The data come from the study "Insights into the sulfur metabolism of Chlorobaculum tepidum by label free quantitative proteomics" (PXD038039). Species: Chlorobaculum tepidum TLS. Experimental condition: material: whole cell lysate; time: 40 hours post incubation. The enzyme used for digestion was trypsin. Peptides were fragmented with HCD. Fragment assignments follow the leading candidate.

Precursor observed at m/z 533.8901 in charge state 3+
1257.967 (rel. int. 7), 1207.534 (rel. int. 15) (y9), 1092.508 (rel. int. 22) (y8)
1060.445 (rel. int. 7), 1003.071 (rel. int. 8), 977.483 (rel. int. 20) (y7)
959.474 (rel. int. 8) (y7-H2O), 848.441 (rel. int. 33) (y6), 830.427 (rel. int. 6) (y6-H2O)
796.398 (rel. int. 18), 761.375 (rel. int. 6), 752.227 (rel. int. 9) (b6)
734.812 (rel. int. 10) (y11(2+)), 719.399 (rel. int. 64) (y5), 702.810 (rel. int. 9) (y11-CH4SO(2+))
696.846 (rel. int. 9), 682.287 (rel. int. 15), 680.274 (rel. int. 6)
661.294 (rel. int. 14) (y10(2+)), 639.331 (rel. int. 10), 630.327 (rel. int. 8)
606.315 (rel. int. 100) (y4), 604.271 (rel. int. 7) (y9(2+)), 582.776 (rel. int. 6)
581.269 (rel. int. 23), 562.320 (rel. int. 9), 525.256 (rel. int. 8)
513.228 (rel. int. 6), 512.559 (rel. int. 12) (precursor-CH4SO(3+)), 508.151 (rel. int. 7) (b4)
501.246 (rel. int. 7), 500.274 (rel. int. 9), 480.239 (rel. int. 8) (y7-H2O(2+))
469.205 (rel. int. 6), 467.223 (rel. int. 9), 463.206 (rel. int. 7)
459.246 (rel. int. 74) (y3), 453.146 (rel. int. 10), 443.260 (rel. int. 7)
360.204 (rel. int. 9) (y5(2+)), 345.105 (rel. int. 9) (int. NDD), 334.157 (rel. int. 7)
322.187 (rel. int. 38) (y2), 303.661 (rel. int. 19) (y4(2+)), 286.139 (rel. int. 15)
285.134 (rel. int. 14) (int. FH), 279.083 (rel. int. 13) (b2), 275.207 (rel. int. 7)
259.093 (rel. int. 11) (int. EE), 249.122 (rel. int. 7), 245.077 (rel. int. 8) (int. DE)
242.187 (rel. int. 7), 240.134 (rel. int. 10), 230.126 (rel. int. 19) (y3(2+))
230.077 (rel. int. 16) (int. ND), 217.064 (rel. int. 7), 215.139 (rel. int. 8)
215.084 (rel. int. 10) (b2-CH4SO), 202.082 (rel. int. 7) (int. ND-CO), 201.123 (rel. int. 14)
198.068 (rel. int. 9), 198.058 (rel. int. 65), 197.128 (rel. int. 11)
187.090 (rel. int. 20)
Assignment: MM(ox)NDDEELFHFR
Posterior probability: 75%
Other contenders: M(ox)MNDDEELFHFR 25%
Localization is not certain.
From protein: DNA mismatch repair protein MutL (mutL, Q8KAX3)